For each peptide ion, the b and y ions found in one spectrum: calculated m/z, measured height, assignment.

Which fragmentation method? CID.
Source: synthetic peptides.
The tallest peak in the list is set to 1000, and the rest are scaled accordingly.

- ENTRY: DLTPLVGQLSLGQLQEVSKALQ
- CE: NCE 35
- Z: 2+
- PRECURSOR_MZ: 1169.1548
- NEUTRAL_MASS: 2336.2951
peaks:
[330.166, 3] b3
[427.219, 8] b4
[459.293, 42] y4
[540.303, 43] b5
[546.325, 152] y5
[639.371, 153] b6
[645.393, 94] y6
[657.375, 11] y12^2
[696.393, 41] b7
[757.433, 42] y14^2
[774.436, 91] y7
[821.462, 30] y15^2
[824.451, 81] b8
[899.507, 71] y17^2
[902.494, 116] y8
[937.535, 255] b9
[1004.060, 81] b19^2
[1004.576, 1000] y19^2
[1015.578, 165] y9
[1024.567, 112] b10
[1039.578, 724] b20^2
[1055.099, 241] y20^2
[1096.120, 592] b21^2
[1111.641, 204] y21^2
[1137.651, 223] b11
[1143.637, 127] y10
[1194.673, 69] b12
[1200.658, 302] y11
[1313.742, 107] y12
[1322.731, 59] b13
[1400.774, 251] y13
[1435.816, 101] b14
[1513.858, 97] y14
[1563.874, 86] b15
[1641.917, 29] y15
[1692.917, 63] b16
[1698.938, 277] y16
[1791.985, 143] b17
[1798.007, 38] y17
[1879.017, 37] b18
[1911.091, 17] y18

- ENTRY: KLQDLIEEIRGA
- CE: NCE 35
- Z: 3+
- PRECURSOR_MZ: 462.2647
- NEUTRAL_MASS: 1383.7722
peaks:
[147.076, 48] y2
[208.634, 14] y4^2
[242.186, 20] b2
[243.140, 30] b4^2
[273.156, 64] y5^2
[299.682, 59] b5^2
[303.178, 342] y3
[337.677, 569] y6^2
[356.224, 592] b6^2
[370.245, 88] b3
[394.219, 209] y7^2
[416.262, 432] y4
[420.745, 499] b7^2
[450.761, 57] y8^2
[485.266, 241] b8^2
[485.272, 241] b4
[508.275, 61] y9^2
[541.808, 163] b9^2
[545.304, 636] y5
[572.304, 23] y10^2
[598.356, 1000] b5
[619.859, 547] b10^2
[628.846, 22] y11^2
[648.370, 117] b11^2
[674.347, 1000] y6
[711.440, 671] b6
[787.431, 29] y7
[840.483, 94] b7
[969.525, 28] b8

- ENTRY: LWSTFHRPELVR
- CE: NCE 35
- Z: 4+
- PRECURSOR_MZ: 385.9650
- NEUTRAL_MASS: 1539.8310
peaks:
[175.119, 24] y1
[257.161, 7] y6^3
[274.187, 10] y2
[300.171, 72] b2
[302.847, 32] y7^3
[307.187, 15] y5^2
[310.164, 3] b7^3
[342.515, 5] b8^3
[351.870, 41] y8^3
[387.203, 1] b3
[387.271, 1] y3
[414.563, 818] y10^3
[453.767, 135] y7^2
[456.247, 5] b11^3
[464.743, 36] b7^2
[476.590, 1000] y11^3
[488.250, 8] b4
[513.269, 3] b8^2
[516.314, 3] y4
[527.301, 56] y8^2
[577.791, 48] b9^2
[577.825, 48] y9^2
[613.367, 13] y5
[621.341, 39] y10^2
[635.319, 1] b5
[683.867, 3] b11^2

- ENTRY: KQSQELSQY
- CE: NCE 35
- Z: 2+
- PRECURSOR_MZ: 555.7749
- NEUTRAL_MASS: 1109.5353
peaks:
[182.081, 174] y1
[257.161, 44] b2
[301.151, 5] b5^2
[310.140, 155] y2
[344.193, 93] b3
[357.693, 54] b6^2
[397.172, 386] y3
[401.209, 136] b7^2
[465.238, 375] b8^2
[472.251, 123] b4
[510.256, 140] y4
[601.294, 250] b5
[639.298, 106] y5
[714.378, 1000] b6
[767.357, 39] y6
[801.410, 413] b7
[854.389, 79] y7
[929.469, 605] b8
[982.448, 4] y8

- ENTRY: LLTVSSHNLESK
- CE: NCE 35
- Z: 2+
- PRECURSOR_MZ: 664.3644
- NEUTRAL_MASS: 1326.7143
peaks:
[227.175, 70] b2
[234.145, 141] y2
[328.223, 103] b3
[363.187, 45] y3
[364.190, 23] y6^2
[407.706, 8] y7^2
[426.732, 3] b8^2
[427.292, 14] b4
[451.222, 119] y8^2
[476.271, 49] y4
[483.274, 5] b9^2
[500.757, 122] y9^2
[514.324, 14] b5
[547.796, 17] b10^2
[551.280, 1000] y10^2
[590.314, 145] y5
[591.312, 35] b11^2
[601.356, 8] b6
[607.822, 194] y11^2
[727.373, 179] y6
[738.414, 52] b7
[814.405, 319] y7
[852.457, 59] b8
[901.437, 860] y8
[965.541, 103] b9
[1000.506, 252] y9
[1094.584, 434] b10
[1101.553, 392] y10
[1181.616, 59] b11
[1214.638, 9] y11

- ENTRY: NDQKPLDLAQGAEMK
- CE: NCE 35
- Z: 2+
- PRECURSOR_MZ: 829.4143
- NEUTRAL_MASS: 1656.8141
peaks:
[278.153, 18] y2
[358.136, 109] b3
[406.201, 3] b7^2
[407.196, 16] y3
[424.221, 15] y8^2
[478.233, 16] y4
[486.231, 44] b4
[498.261, 7] b9^2
[535.254, 59] y5
[538.276, 17] y10^2
[562.291, 8] b10^2
[583.283, 83] b5
[586.803, 27] y11^2
[626.320, 21] b12^2
[650.850, 69] y12^2
[663.313, 48] y6
[690.841, 20] b13^2
[696.367, 43] b6
[714.879, 214] y13^2
[734.350, 76] y7
[756.362, 32] b14^2
[772.393, 57] y14^2
[811.394, 634] b7
[847.434, 205] y8
[924.479, 47] b8
[962.461, 74] y9
[995.516, 35] b9
[1075.545, 21] y10
[1123.574, 40] b10
[1172.598, 1000] y11
[1180.596, 14] b11
[1251.633, 21] b12
[1300.693, 60] y12
[1380.675, 64] b13
[1428.752, 3] y13
[1511.716, 34] b14
[1543.778, 1] y14

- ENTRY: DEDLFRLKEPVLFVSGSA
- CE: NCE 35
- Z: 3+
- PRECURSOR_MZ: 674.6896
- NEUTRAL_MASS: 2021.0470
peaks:
[234.108, 15] y3
[245.077, 14] b2
[321.140, 60] y4
[360.104, 30] b3
[388.682, 20] b6^2
[420.209, 102] y5
[445.224, 13] b7^2
[473.188, 37] b4
[509.272, 51] b8^2
[567.277, 102] y6
[567.314, 102] y11^2
[573.793, 112] b9^2
[620.256, 33] b5
[622.320, 245] b10^2
[623.856, 44] y12^2
[671.854, 1] b11^2
[680.361, 69] y7
[701.906, 12] y13^2
[728.396, 283] b12^2
[775.440, 72] y14^2
[776.357, 56] b6
[779.430, 14] y8
[801.930, 608] b13^2
[851.464, 1000] b14^2
[876.483, 154] y9
[889.441, 108] b7
[889.496, 108] y16^2
[894.980, 492] b15^2
[923.491, 486] b16^2
[967.007, 337] b17^2
[1005.525, 24] y10
[1017.536, 47] b8
[1133.620, 11] y11
[1146.579, 63] b9
[1243.632, 8] b10
[1246.704, 4] y12
[1342.700, 2] b11

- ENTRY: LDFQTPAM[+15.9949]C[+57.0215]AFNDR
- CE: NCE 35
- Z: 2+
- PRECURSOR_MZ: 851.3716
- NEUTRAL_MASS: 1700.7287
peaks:
[290.146, 13] y2
[376.187, 14] b3
[404.189, 40] y3
[465.184, 3] y7^2
[504.245, 48] b4
[549.229, 27] y9^2
[551.257, 65] y4
[599.753, 30] y10^2
[605.293, 198] b5
[622.294, 37] y5
[663.782, 65] y11^2
[702.346, 6] b6
[737.316, 188] y12^2
[773.383, 25] b7
[782.325, 93] y6
[794.830, 18] y13^2
[920.418, 37] b8
[929.360, 61] y7
[1000.398, 33] y8
[1080.449, 30] b9
[1097.450, 1000] y9
[1151.486, 32] b10
[1198.498, 338] y10
[1298.554, 37] b11
[1326.557, 16] y11
[1412.597, 19] b12
[1473.625, 2] y12
[1527.624, 25] b13

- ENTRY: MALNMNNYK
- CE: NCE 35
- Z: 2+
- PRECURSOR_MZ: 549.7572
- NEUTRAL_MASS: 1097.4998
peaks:
[203.085, 316] b2
[310.176, 123] y2
[316.169, 273] b3
[335.155, 3] y5^2
[392.176, 14] y6^2
[424.219, 90] y3
[430.212, 134] b4
[448.718, 719] y7^2
[484.237, 104] y8^2
[538.262, 446] y4
[561.252, 77] b5
[669.302, 504] y5
[675.295, 28] b6
[783.345, 1000] y6
[789.338, 36] b7
[896.429, 955] y7
[952.402, 58] b8
[967.467, 254] y8

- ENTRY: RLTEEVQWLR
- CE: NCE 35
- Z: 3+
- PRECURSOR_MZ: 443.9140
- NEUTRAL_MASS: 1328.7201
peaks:
[175.119, 96] y1
[186.124, 7] b3^2
[237.645, 81] y3^2
[250.645, 5] b4^2
[270.192, 18] b2
[288.203, 175] y2
[301.674, 442] y4^2
[315.166, 96] b5^2
[351.208, 266] y5^2
[364.701, 1000] b6^2
[371.240, 31] b3
[415.730, 65] y6^2
[428.730, 722] b7^2
[474.282, 988] y3
[480.251, 9] y7^2
[500.283, 87] b4
[521.769, 176] b8^2
[578.311, 112] b9^2
[587.317, 12] y9^2
[602.341, 994] y4
[629.325, 893] b5
[701.409, 45] y5
[728.394, 265] b6
[830.452, 4] y6
[856.452, 65] b7
[1042.532, 7] b8